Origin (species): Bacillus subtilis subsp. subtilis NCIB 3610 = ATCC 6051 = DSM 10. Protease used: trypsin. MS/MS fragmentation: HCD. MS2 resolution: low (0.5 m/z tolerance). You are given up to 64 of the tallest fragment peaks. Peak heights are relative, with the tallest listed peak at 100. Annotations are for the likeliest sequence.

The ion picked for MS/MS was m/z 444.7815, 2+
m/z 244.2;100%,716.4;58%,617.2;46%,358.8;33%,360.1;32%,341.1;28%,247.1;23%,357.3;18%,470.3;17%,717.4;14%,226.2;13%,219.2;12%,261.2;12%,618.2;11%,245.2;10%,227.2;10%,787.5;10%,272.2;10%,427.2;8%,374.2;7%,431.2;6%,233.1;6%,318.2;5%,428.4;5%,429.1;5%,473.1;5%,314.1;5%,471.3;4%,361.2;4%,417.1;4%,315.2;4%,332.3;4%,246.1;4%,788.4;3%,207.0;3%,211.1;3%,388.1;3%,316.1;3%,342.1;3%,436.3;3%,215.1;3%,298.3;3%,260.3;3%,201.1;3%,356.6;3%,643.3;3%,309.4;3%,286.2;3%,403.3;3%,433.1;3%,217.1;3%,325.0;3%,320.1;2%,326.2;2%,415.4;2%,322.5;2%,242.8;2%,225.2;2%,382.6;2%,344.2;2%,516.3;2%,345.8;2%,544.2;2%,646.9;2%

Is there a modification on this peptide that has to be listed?
Modifications to report: none.

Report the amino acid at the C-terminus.
It is lysine (K).

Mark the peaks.
| m/z | ion |
|---|---|
| 357.3 | y3+ +LPK |
| 470.3 | y4+ +L |
| 617.2 | y5+ +F |
| 716.4 | y6+ +V |
| 358.8 | y6++ |
| 787.5 | y7+ +A |
| 272.2 | b3+ +TAV |
| 226.2 | y2-H2O+ |
| 244.2 | y2+ or a3+ |
| 471.3 | y4+ 13C |
| 618.2 | y5+ 13C |
| 717.4 | y6+ 13C |
| 788.4 | y7+ 13C |

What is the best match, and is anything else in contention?
TAVFLLPK (confidence 0.99)